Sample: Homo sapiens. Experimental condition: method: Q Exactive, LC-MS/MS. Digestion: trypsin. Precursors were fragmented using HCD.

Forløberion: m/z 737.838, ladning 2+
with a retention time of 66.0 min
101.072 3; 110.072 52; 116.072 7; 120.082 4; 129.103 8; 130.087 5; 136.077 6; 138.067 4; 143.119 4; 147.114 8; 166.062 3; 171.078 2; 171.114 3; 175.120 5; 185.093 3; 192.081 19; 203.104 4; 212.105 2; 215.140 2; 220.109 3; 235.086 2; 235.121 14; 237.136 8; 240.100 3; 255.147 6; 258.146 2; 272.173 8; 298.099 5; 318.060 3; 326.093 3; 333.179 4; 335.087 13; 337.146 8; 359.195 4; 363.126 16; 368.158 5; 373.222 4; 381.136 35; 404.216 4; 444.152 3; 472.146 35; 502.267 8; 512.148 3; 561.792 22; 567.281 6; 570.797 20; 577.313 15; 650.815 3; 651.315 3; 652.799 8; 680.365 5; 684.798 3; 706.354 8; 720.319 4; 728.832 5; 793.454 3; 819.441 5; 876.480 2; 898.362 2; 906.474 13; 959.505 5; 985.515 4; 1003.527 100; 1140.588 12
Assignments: 175.120 [y1]; 272.173 [y2]; 373.222 [y3]; 577.313 [y5]; 706.354 [y6]; 819.441 [y7]; 906.474 [y8]; 1003.527 [y9]; 502.267 [y9++]; 1140.588 [y10]; 570.797 [y10++]; 650.815 [y11++]; 335.087 [b2]; 472.146 [b3]; 898.362 [b7]; 255.147 [y2-NH3]; 985.515 [y9-H2O]; 561.792 [y10-H2O++]; 444.152 [a3]; 728.832 [p-H2O++]; 185.093 [internal PS]; 235.121 [internal HP]; 298.099 [internal C(+57.02)H]; 110.072 [Imm-H]; 120.082 [Imm-F]; 651.315 [y11++ 13C]
Putative IDs:
#1 (+43.01)-MC(+57.02)HPSIEGFTPR (confidence 99%)
Modifications: carbamylation on the N-terminus and carbamidomethylation on C2
Elemental formula: C62H95N19O19S2
Calculated mass: 1473.6493 Da
Share of listed intensity explained: 63%
Source protein: Carbamoyl-phosphate synthase [ammonia], mitochondrial (CPS1, P31327)
Protein positions: 815-826
Precursor neutral mass: 1473.661 Da